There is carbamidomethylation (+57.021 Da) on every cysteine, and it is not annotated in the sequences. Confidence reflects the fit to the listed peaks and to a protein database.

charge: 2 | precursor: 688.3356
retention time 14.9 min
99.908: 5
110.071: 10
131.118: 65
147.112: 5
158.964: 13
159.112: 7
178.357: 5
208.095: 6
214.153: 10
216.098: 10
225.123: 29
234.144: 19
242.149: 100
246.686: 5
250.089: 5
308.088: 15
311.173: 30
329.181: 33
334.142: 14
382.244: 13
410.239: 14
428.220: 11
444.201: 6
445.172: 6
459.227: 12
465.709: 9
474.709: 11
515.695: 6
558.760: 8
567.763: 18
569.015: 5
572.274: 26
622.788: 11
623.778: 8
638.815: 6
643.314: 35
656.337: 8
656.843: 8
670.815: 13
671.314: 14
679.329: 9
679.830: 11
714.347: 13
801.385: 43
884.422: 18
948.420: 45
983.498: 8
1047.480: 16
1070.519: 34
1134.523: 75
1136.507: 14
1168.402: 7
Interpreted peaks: 242.15 (b2), 1134.52 (y12), 948.42 (y10), 801.39 (y9), 643.31 (y7), 1070.52 (y12-CH4SO), 329.18 (b3), 311.17 (b3-H2O), 225.12 (b2-NH3), 572.27 (y6), 234.14 (y2), 567.76 (y12^2+), 884.42 (y10-CH4SO), 1047.48 (y11), 334.14 (int SVM[Oxidation]), 410.24 (b4-H2O), 714.35 (y8), 622.79 (y13-H2O^2+), 474.71 (y10^2+), 679.83 (p-NH3^2+), 428.22 (y4), 214.15 (a2), 110.07 (immonium H), 216.10 (int QS), 465.71 (y10-H2O^2+), 679.33 (p-H2O^2+), 656.34 (p-CH4SO^2+), 656.84 (p-CH4SO^2+ M+1), 558.76 (y12-H2O^2+), 147.11 (y1)
Peptide: LQSVM[Oxidation]SAAGSGHSK
Est. probability: 99%
Mods: oxidation on M5 | Mass error: +0.4 ppm | Explained intensity: 74% | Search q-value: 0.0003 | Source protein: Platelet-activating factor acetylhydrolase (Pla2g7, Q60963) | Taxon: Mus musculus | Order not fixed by the main ion series: L1-Q2, G9-S10, G11-H12

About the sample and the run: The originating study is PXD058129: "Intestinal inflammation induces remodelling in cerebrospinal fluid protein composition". Material from Mus musculus was analysed. Recorded for this sample: material: cerebrospinal fluid; extract: ENRICH-iST bead enrichment. Proteins were subjected to digestion with trypsin. Measured on Q Exactive.